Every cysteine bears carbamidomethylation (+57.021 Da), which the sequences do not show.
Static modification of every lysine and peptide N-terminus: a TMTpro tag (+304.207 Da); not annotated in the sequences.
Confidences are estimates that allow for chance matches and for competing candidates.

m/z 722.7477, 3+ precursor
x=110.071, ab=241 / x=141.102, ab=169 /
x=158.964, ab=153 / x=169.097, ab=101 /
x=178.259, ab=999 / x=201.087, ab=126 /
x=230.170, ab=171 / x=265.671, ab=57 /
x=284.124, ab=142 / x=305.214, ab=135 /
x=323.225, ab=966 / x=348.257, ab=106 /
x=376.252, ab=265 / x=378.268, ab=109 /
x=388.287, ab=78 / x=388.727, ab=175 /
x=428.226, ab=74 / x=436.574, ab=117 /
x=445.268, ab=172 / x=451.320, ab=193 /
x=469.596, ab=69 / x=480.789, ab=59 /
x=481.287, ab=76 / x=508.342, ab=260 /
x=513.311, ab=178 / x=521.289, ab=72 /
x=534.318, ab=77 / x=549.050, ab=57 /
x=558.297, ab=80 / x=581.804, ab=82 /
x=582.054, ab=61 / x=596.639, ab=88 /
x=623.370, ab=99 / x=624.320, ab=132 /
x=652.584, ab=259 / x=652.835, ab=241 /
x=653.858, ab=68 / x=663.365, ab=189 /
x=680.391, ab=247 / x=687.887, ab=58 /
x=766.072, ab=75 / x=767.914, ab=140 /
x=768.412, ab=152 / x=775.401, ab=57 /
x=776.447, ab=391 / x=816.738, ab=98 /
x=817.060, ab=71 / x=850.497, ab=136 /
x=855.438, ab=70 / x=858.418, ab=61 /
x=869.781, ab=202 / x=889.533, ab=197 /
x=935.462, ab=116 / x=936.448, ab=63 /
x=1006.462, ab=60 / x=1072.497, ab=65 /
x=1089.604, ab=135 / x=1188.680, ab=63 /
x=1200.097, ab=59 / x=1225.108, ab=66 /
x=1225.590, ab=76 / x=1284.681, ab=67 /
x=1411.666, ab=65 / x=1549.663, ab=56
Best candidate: TQELLAEVQGLGDGK - 0.99
Modifications: only the fixed ones; Mass error: +1.1 ppm; Share of listed intensity explained: 25%; Backbone bonds with an ion: 11 of 14; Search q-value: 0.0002; Protein: Pleckstrin homology domain-containing family O member 1 (Plekho1, Q9JIY0); Location: 318-332; Residues the ladder does not order: T1-Q2, A6-E7, G10-L11
Fragment annotation: y(1) = 451.32, y(2) = 508.34, y(3) = 623.37, y(4) = 680.39, y(6) = 850.50, b(2) = 534.32, b(3) = 663.37, b(4) = 776.45, b(5) = 889.53, b(7) = 1089.60, b(8) = 1188.68, y(5)-NH3++ = 388.73, a(1) = 378.27, intact tag = 305.21

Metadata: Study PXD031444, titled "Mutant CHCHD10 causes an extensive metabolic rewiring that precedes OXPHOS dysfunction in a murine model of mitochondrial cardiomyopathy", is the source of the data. The sample is from Mus musculus. The proteins underwent trypsin digestion. Peptides were fragmented with HCD and the spectra were recorded on Orbitrap Fusion Lumos.